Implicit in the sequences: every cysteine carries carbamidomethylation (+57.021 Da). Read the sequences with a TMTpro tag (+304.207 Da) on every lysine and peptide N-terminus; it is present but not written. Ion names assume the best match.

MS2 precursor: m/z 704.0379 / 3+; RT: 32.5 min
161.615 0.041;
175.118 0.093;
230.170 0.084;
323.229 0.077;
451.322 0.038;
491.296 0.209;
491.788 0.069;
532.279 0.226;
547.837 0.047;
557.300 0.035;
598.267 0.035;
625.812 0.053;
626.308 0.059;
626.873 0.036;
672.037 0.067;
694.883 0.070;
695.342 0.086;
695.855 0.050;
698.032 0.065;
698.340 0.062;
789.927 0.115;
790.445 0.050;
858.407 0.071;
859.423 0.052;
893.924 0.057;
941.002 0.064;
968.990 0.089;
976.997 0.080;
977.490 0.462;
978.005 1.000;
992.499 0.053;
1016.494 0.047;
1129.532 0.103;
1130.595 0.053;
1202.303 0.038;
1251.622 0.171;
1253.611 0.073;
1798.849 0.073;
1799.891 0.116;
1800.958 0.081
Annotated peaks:
175.118	y1
532.279	y5
858.407	y8
491.296	b3^2+
547.837	b4^2+
626.873	b6^2+
789.927	b9^2+
ID: EKDISAPNDGTAQR
Posterior probability: 90%
Modifications: only the fixed ones
Molecular formula: C76[13C]14H150N22[15N]4O31
Error: -18.6 ppm
Intensity explained: 18%
Bond coverage: 5 of 13
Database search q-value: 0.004
Source protein: Tyrosyl-DNA phosphodiesterase 1 (TDP1, Q9NUW8)
Residues: 113-126
Neutral mass: 2109.092 Da
Order not fixed by the main ion series: E1-D3, S5-A6, P7-D9, G10-Q13

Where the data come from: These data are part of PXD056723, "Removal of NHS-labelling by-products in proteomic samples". Species listed for the study: Homo sapiens and Bos taurus. Recorded for this sample: strain: Expi293; material: cell line tryptic peptides; treatment: Tris quench. enzyme=trypsin. Fragmentation: HCD; instrument: Orbitrap Ascend.